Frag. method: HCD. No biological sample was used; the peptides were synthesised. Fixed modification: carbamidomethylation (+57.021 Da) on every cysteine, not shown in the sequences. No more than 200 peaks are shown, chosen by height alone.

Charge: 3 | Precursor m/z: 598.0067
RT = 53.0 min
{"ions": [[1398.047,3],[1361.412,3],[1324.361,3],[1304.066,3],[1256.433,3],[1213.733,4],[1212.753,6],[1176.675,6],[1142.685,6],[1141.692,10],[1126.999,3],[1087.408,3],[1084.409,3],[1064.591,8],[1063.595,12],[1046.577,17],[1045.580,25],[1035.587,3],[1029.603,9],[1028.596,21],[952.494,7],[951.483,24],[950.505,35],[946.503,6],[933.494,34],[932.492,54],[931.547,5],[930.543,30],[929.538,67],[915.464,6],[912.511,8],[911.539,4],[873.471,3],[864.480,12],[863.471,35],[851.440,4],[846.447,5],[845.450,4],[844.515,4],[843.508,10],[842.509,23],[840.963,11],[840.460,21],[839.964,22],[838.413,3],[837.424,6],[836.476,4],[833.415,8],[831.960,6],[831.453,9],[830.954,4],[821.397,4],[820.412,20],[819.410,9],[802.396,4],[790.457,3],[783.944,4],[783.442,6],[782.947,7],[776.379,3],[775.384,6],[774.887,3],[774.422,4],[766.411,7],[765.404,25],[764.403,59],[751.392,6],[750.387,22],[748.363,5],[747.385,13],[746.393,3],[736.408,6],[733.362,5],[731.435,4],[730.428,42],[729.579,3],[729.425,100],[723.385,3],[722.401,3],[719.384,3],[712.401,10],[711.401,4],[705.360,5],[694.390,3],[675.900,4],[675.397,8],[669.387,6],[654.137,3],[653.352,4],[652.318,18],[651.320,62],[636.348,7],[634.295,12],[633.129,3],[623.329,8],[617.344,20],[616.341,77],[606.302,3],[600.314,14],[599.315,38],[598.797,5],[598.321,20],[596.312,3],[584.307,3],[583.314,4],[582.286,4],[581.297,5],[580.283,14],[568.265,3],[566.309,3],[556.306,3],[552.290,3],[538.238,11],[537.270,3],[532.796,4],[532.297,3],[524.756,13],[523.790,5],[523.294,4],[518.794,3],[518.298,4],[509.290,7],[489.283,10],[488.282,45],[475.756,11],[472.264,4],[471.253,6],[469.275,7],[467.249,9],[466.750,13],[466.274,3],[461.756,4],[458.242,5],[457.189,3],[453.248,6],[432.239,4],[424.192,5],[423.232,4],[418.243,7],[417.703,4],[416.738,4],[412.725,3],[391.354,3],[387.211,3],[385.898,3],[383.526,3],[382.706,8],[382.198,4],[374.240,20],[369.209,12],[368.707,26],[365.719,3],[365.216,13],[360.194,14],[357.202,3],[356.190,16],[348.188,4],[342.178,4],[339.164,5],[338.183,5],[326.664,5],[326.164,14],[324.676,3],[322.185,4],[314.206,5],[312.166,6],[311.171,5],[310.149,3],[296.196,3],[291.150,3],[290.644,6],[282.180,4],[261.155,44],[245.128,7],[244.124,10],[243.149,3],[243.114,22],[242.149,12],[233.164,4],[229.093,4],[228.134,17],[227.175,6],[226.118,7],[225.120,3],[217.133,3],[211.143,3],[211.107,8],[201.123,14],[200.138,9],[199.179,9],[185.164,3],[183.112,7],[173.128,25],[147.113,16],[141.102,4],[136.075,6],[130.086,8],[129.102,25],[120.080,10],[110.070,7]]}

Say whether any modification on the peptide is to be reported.
No, none to report.

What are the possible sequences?
INNTHALVSLLQNLNK (very high, 99%)

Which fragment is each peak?
| m/z | ion |
|---|---|
| 729.425 | y6 |
| 616.341 | y5 |
| 929.538 | y8 |
| 651.320 | b6 |
| 764.403 | b7 |
| 932.492 | b9-H2O |
| 488.282 | y4 |
| 261.155 | y2 |
| 730.428 | y6 13C |
| 863.471 | b8 |
| 950.505 | b9 |
| 933.494 | b9-H2O 13C |
| 930.543 | y8 13C |
| 1045.580 | b10-H2O |
| 765.404 | b7 13C |
| 129.102 | y1-H2O |
| 173.128 | internal-SL-CO |
| 842.509 | y7 |
| 839.964 | y15 2+ |
| 840.460 | y15 2+ 13C |
| 617.344 | y5 13C |
| 374.240 | y3 |
| 652.318 | b6 13C |
| 1046.577 | b10-H2O 13C |
| 228.134 | b2 |
| 356.190 | internal-LQN |
| 147.113 | y1 |
| 326.164 | b6 2+ |
| 580.283 | b5 |
| 201.123 | internal-SL |
| 365.216 | y6 2+ |
| 466.750 | b9-H2O 2+ |
| 747.385 | b7-NH3 |
| 242.149 | internal-LQ |
| 634.295 | b6-NH3 |
| 1063.595 | b10 |
| 864.480 | b8 13C |
| 475.756 | b9 2+ |
| 840.963 | y15 2+ 13C2 |
| 489.283 | y4 13C |
| 1141.692 | y10 |
| 843.508 | y7 13C |
| 712.401 | y6-NH3 |
| 831.453 | y15-NH3 2+ |
| 467.249 | b9-H2O 2+ 13C |
| 199.179 | internal-LL-CO |
| 200.138 | a2 |
| 623.329 | a6 |
| 675.397 | y12 2+ |
| 1064.591 | b10 13C |
| 130.086 | y1-NH3 |
| 912.511 | y8-NH3 |
| 211.107 | b2-NH3 |
| 382.706 | b7 2+ |
| 469.275 | internal-LLQN |
| 183.112 | internal-SL-H2O |
| 782.947 | y14 2+ |
| 766.411 | b7 13C2 |
| 110.070 | imm H |
| 736.408 | a7 |
| 783.442 | y14 2+ 13C |
| 227.175 | internal-LL |
| 471.253 | y4-NH3 |
| 831.960 | y15-NH3 2+ 13C |
| 1176.675 | b11 |
| 290.644 | b5 2+ |
| 1142.685 | y10 13C |
| 326.664 | b6 2+ 13C |
| 846.447 | b8-NH3 |
| 424.192 | internal-NTHA |
| 314.206 | internal-SLL |
| 931.547 | y8 13C2 |
| 675.900 | y12 2+ 13C |
| 911.539 | y8-H2O |
| 532.796 | b10 2+ 13C |
| 523.294 | b10-H2O 2+ |
| 731.435 | y6 13C2 |
| 844.515 | y7 13C2 |
| 830.954 | y15-H2O 2+ |
| 322.185 | internal-HAL |
| 342.178 | b3 |
| 783.944 | y14 2+ 13C2 |
| 774.422 | y14-NH3 2+ |
| 423.232 | b8-H2O 2+ |
| 432.239 | b8 2+ |
| 229.093 | internal-NN |
| 552.290 | a5 |
| 746.393 | b7-H2O |
| 532.297 | b10 2+ |
| 365.719 | y6 2+ 13C |
| 310.149 | internal-THA |
| 1035.587 | a10 |
| 296.196 | internal-SLL-H2O |

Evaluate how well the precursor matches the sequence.
The calculated value is m/z 598.0074, and the resulting error is -1.1 ppm.

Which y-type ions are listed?
y1, y2, y3, y4, y5, y6, y7, y8, y10, y12, y14 and y15.